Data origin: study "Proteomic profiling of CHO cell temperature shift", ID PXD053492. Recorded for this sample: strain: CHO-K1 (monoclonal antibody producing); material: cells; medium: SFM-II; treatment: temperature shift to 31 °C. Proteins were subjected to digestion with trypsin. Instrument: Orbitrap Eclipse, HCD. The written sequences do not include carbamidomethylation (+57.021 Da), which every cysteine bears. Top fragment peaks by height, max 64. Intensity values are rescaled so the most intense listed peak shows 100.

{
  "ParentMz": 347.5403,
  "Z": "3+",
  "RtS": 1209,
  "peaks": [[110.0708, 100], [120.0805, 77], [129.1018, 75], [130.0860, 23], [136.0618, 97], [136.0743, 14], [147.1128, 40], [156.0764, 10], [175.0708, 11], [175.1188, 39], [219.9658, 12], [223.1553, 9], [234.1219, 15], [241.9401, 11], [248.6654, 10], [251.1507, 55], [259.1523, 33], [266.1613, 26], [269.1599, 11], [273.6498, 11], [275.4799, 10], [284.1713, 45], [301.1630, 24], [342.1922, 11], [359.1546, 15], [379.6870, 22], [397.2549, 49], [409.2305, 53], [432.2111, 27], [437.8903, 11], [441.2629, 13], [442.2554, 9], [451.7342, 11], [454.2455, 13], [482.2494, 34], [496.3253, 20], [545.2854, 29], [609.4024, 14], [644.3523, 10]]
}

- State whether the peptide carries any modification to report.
  No.

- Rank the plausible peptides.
  TKDSLVLHK (confidence 99%)

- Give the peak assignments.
  m/z 110.0708: H immonium
m/z 129.1018: y1-H2O
m/z 397.2549: y3
m/z 284.1713: y2
m/z 147.1128: y1
m/z 545.2854: b5
m/z 432.2111: b4
m/z 266.1613: y2-H2O
m/z 130.0860: y1-NH3
m/z 496.3253: y4
m/z 609.4024: y5
m/z 644.3523: b6
m/z 248.6654: y4++

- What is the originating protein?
  Ribosomal RNA processing 1 (Rrp1, A0A3L7IEK8), residues 204 to 212 (shared; other genes: 1).